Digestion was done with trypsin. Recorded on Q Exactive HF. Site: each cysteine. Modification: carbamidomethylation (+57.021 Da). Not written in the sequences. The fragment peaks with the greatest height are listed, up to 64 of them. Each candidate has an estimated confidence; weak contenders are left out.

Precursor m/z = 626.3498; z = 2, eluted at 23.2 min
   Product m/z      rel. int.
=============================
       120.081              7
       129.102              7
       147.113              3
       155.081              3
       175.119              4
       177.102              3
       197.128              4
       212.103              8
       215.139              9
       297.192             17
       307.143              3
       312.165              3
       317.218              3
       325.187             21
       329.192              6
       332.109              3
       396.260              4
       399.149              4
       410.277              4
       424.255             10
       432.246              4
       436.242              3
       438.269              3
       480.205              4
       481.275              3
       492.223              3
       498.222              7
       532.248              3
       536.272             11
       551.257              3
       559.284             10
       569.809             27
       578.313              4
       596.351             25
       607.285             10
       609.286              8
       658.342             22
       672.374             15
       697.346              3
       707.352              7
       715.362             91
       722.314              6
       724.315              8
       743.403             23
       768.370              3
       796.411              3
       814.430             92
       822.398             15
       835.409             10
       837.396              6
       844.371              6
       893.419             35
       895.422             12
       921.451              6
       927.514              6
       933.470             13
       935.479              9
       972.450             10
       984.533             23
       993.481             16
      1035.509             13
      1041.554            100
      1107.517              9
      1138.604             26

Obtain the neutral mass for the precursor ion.
The m/z less the proton mass (1.00728), all multiplied by 2, is 1250.685 Da.

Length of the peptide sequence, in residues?
Peptide length = 13 residues.

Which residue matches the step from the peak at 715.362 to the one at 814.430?
The separation is 99.068, consistent with valine (V) at residue mass 99.068.

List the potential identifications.
IPGGIVGPEDVAK
Reliability: 99%

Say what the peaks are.
y1+ 147.113, y3+ 317.218, y4+ 432.246, y6+ 658.342, y7+ 715.362, y8+ 814.430, y9+ 927.514, y10+ 984.533, y11+ 1041.554, y12+ 1138.604, y12++ 569.809, b4+ 325.187, b5+ 438.269, b10+ 935.479, y1-H2O+ 129.102, y7-H2O+ 697.346, y8-H2O+ 796.411, a4+ 297.192, a5+ 410.277, internal-PG 155.081, internal-PGG 212.103, internal-GPED 399.149, internal-PGGIV 424.255, internal-PGGIVG 481.275

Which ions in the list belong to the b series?
b4, b5 and b10.